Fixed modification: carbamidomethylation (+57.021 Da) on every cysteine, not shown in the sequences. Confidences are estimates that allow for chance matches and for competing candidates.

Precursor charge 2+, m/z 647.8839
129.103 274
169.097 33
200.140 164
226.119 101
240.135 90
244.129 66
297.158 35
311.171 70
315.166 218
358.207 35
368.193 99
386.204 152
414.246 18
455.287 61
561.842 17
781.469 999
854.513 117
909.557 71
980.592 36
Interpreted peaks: 414.25: y4, 781.47: y8, 909.56: y9 +K, 455.29: y9 2+, 980.59: y10 +A, 561.84: y12 2+ +AA, 244.13: b3 +TAA, 315.17: b4 +A, 386.20: b5 +A, 226.12: b3-H2O, 297.16: b4-H2O, 368.19: b5-H2O, 358.21: a5, 169.10: int PA, 200.14: int AK, 240.14: int PAA
Suggested sequence: TAAAAKPAAKPAAR
Confidence: 0.75
Next best: ATAAAKPAAKPAAR (prob. 0.15)
Different peptides fit this precursor.
Measured neutral mass: 1293.753 Da

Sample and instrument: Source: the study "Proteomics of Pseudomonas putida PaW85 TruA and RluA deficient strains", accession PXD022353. Organism of origin: Pseudomonas putida KT2440. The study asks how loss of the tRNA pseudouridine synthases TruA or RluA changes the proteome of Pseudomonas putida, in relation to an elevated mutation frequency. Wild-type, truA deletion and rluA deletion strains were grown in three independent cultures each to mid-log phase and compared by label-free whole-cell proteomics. Experimental condition: strain: PaW85 (KT2440 isogenic); material: whole cells; genotype: rluA deletion; medium: M9 glucose + casamino acids; time: mid-log phase. The protease here was trypsin. Mass spectrometer: LTQ Orbitrap XL.